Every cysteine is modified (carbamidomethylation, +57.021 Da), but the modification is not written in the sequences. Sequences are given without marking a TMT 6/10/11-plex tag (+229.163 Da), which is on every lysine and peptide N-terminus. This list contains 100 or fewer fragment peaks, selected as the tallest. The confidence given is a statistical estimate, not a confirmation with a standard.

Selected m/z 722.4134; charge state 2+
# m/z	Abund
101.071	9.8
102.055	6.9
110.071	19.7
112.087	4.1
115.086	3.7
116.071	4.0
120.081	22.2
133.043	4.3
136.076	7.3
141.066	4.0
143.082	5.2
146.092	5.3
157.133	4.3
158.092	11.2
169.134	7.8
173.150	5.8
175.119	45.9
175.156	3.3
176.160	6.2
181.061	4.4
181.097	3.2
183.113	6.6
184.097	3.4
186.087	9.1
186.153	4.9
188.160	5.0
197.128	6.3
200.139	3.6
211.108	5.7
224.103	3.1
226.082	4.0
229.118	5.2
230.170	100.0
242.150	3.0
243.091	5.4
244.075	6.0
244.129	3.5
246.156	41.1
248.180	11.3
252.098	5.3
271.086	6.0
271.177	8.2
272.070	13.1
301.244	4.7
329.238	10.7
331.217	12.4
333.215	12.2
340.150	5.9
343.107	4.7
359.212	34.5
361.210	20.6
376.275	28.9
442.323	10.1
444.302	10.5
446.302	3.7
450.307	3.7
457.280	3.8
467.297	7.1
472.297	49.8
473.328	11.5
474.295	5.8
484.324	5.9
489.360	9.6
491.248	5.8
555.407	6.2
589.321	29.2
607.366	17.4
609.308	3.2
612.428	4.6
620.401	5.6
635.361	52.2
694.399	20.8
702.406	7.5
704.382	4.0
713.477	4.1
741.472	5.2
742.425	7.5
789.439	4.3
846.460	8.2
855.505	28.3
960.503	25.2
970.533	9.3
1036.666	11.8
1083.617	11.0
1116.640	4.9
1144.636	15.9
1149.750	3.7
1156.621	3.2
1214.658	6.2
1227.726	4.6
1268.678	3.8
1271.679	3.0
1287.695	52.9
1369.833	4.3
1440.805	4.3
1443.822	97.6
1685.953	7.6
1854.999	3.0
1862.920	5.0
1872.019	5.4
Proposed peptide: MIDLSGNPVLR 99%
Mods: only the fixed ones
Error: +0.3 ppm
Share of listed intensity explained: 38%
Backbone bonds with an ion: 9 of 10
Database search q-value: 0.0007
From protein: CDP-diacylglycerol--inositol 3-phosphatidyltransferase (CDIPT, O14735)
Observed mass: 1442.812 Da
Order not fixed by the main ion series: P8-V9
Labelled peaks:
mz,ion
230.170,whole tag
1443.822,prec
175.119,y1
589.321,b3
855.505,y8
960.503,b7
361.210,b1
333.215,a1
158.092,y1-NH3
1083.617,y10
970.533,y9
271.177,y2-NH3
846.460,b6
742.425,y7
702.406,b4
467.297,y4-NH3
484.324,y4
474.295,b2
789.439,b5
112.087,immonium R-NH3
446.302,a2
1156.621,b9

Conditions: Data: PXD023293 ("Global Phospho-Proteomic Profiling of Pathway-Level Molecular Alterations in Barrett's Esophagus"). In terms of species, the sample is from Homo sapiens. Conditions of this sample: material: esophageal biopsy; multiplexed: Barrett's esophagus, paired adjacent normal and non-Barrett's control biopsies. Proteins were subjected to digestion with trypsin. Data acquired on Q Exactive HF-X. Charge deconvolution was applied to those fragments whose charge was readable.